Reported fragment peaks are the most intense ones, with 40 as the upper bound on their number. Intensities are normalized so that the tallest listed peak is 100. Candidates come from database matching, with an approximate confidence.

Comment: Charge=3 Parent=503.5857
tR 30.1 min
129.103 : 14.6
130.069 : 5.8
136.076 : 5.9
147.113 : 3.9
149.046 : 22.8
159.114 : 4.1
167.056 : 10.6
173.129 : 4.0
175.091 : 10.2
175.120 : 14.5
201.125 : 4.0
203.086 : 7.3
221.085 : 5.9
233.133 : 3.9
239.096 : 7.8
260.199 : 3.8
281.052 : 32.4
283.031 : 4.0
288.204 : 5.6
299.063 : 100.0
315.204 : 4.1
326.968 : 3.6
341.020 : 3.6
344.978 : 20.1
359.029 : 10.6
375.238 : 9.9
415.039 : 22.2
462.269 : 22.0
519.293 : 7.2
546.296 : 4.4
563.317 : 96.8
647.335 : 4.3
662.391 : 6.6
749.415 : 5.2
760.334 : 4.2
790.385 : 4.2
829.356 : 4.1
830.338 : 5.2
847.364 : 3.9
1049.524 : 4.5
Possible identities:
1) MAEKDANSVTSSLR [confident, 99%]
PTMs: none
Chemical formula: C60H105N19O24S
Share of listed intensity explained: 39%
Cleavages seen: 9 of 13
Source protein: eIF5-mimic protein 1 (BZW2, Q9Y6E2)
Species: Homo sapiens
Measured neutral mass: 1507.735 Da
Peak identities: 175.120 = y1; 288.204 = y2; 375.238 = y3; 462.269 = y4; 563.317 = y5; 662.391 = y6; 749.415 = y7; 1049.524 = y10; 203.086 = b2; 760.334 = b7; 847.364 = b8; 546.296 = y5-NH3; 829.356 = b8-H2O; 830.338 = b8-NH3; 175.091 = a2

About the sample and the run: The sample was sourced from Homo sapiens. Fragmentation was carried out by HCD.